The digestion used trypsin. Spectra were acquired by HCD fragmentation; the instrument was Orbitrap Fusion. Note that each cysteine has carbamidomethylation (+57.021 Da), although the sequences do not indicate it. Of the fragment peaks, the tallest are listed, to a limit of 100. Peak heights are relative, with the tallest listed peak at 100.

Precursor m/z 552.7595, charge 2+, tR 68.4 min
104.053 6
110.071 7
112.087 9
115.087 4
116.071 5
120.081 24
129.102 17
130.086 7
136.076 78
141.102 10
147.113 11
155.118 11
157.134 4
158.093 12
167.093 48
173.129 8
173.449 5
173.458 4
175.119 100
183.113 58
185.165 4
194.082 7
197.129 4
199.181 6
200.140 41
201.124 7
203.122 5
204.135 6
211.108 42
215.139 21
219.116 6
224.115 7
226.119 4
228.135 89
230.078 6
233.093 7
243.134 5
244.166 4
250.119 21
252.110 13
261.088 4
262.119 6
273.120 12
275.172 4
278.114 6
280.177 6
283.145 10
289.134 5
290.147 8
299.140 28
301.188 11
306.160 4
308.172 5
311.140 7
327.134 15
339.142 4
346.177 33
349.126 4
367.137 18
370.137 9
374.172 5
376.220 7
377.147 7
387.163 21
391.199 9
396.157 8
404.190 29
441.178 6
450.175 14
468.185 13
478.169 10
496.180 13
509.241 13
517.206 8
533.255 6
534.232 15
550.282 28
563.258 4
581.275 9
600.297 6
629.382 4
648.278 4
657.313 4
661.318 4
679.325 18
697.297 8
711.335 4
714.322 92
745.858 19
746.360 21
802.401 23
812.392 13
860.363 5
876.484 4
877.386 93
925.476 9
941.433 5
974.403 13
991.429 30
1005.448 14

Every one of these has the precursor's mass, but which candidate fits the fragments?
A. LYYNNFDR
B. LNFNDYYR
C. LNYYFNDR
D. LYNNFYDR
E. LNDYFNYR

Answer: C

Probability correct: 0.99
Fragment assignments: 175.119 -> y1; 290.147 -> y2; 404.190 -> y3; 714.322 -> y5; 877.386 -> y6; 991.429 -> y7; 228.135 -> b2; 391.199 -> b3; 158.093 -> y1-NH3; 273.120 -> y2-NH3; 387.163 -> y3-NH3; 534.232 -> y4-NH3; 697.297 -> y5-NH3; 860.363 -> y6-NH3; 974.403 -> y7-NH3; 211.108 -> b2-NH3; 374.172 -> b3-NH3; 200.140 -> a2; 230.078 -> int ND; 250.119 -> int NY-CO; 262.119 -> int FN; 278.114 -> int NY; 283.145 -> int YF-CO; 299.140 -> int YY-CO; 311.140 -> int YF; 327.134 -> int YY; 377.147 -> int FND; 441.178 -> int NYY; 112.087 -> immonium R-NH3; 120.081 -> immonium F; 136.076 -> immonium Y